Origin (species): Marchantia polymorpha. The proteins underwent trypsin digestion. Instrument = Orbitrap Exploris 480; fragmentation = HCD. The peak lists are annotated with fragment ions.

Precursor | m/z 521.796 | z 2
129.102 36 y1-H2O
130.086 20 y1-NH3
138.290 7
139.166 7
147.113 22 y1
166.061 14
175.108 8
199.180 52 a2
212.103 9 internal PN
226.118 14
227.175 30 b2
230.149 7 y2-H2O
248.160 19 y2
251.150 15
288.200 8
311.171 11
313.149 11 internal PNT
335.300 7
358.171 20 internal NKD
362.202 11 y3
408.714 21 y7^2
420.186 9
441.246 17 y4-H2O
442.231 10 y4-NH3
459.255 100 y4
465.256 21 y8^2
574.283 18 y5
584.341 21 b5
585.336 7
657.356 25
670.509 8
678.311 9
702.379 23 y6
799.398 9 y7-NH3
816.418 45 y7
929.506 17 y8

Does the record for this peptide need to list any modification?
No, nothing to report.

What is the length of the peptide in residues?
Residue count: 9.

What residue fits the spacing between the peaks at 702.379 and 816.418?
It works out to 114.039, which fits asparagine (N) (residue mass 114.043).

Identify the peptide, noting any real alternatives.
#1 ILNKDPNTK | 99%

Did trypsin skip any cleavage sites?
1, after K4.

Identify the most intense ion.
The ion at m/z 459.255 is y4, corresponding to the last 4 residues (PNTK), charge 1+.